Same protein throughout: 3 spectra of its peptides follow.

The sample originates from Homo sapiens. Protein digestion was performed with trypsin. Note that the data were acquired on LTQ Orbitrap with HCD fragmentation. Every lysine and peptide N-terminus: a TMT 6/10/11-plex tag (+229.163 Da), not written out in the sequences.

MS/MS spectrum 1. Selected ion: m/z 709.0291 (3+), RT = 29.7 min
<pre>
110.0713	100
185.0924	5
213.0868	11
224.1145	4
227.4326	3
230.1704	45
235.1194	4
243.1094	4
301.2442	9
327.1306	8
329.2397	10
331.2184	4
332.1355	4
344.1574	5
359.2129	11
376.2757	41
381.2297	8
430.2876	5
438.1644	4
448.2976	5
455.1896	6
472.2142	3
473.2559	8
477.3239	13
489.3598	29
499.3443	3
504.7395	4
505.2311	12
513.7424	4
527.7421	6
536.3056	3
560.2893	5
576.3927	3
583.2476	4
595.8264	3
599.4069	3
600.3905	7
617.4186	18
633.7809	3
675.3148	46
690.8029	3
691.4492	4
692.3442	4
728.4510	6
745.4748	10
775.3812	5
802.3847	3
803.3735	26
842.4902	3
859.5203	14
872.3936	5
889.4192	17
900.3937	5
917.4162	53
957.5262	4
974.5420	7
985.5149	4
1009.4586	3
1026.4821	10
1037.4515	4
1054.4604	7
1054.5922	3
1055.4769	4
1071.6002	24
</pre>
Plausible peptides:
1. ENSDQNHPDNQQLK (prob. 99%)
Fragment matches: imm(H) at 110.0713, internal PD-CO at 185.0924, internal PD at 213.0868, whole tag at 230.1704, internal HP at 235.1194, internal QN at 243.1094, internal PDN at 327.1306, a1 at 331.2184, b1 at 359.2129, y1 at 376.2757, internal PDNQ at 455.1896, b2 at 473.2559, y2 at 489.3598, b7^2+ at 527.7421, y7^2+ at 536.3056, b3 at 560.2893, internal PDNQQ at 583.2476, y8-H2O^2+ at 595.8264, y3-H2O at 599.4069, y3-NH3 at 600.3905, y3 at 617.4186, b9^2+ at 633.7809, b4 at 675.3148, b10^2+ at 690.8029, y4-NH3 at 728.4510, y4 at 745.4748, a5 at 775.3812, b5 at 803.3735, y5-NH3 at 842.4902, y5 at 859.5203, a6 at 889.4192, b6-NH3 at 900.3937, b6 at 917.4162, y6-NH3 at 957.5262, y6 at 974.5420, b7-NH3 at 1037.4515, y7 at 1071.6002

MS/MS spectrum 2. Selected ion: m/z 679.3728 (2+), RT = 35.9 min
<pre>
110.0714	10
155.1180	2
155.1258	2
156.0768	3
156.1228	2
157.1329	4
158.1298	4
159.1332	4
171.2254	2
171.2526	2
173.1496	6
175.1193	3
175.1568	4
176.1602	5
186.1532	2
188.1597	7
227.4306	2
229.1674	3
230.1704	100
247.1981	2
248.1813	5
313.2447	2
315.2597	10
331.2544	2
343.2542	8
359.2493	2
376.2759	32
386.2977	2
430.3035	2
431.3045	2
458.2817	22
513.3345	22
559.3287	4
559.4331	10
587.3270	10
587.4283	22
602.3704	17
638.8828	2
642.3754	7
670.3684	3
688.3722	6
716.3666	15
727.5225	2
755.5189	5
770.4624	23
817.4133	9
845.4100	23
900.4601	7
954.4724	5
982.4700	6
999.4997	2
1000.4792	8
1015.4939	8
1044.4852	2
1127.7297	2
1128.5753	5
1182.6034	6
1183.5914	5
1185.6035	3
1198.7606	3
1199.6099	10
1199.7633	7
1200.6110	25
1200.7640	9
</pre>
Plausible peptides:
1. LDEEEHK (prob. 99%)
Fragment matches: imm(H) at 110.0714, whole tag at 230.1704, a1 at 315.2597, b1 at 343.2542, y1-NH3 at 359.2493, y1 at 376.2759, b2 at 458.2817, y2 at 513.3345, a3 at 559.3287, b3 at 587.3270, y3 at 642.3754, parent-H2O^2+ at 670.3684, a4 at 688.3722, b4 at 716.3666, a5 at 817.4133, b5 at 845.4100, y5 at 900.4601, a6 at 954.4724, b6 at 982.4700, y6 at 1015.4939

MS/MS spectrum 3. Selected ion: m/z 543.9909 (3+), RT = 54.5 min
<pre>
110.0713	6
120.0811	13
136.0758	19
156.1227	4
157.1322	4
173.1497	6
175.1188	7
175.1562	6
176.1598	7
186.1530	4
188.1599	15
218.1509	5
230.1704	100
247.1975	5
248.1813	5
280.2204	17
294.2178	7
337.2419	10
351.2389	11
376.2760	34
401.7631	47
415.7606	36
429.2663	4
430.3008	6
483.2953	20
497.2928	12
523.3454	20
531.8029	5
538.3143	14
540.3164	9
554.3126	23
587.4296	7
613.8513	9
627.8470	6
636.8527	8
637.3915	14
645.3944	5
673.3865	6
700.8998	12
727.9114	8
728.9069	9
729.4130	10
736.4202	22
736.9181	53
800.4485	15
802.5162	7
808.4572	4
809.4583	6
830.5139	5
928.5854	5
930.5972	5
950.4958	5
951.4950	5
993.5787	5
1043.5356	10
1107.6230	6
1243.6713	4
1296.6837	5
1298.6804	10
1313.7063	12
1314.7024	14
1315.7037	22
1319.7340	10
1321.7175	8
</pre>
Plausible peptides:
1. KNEYNFK (prob. 99%)
Fragment matches: imm(F) at 120.0811, imm(Y) at 136.0758, whole tag at 230.1704, b1^2+ at 294.2178, b2^2+ at 351.2389, y1 at 376.2760, b3^2+ at 415.7606, b4^2+ at 497.2928, y2 at 523.3454, parent-NH3^3+ at 538.3143, b5^2+ at 554.3126, b1 at 587.4296, b6^2+ at 627.8470, y3 at 637.3915, y4 at 800.4485, a3 at 802.5162, b3 at 830.5139, b4 at 993.5787, y6 at 1043.5356, b5 at 1107.6230

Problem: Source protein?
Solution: Kinesin-like protein KIF15 (KIF15, Q9NS87).

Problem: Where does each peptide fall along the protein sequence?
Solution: LDEEEHK (733-739), KNEYNFK (1118-1124), ENSDQNHPDNQQLK (1230-1243).

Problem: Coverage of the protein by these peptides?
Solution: 28 of 1388 residues covered (2%).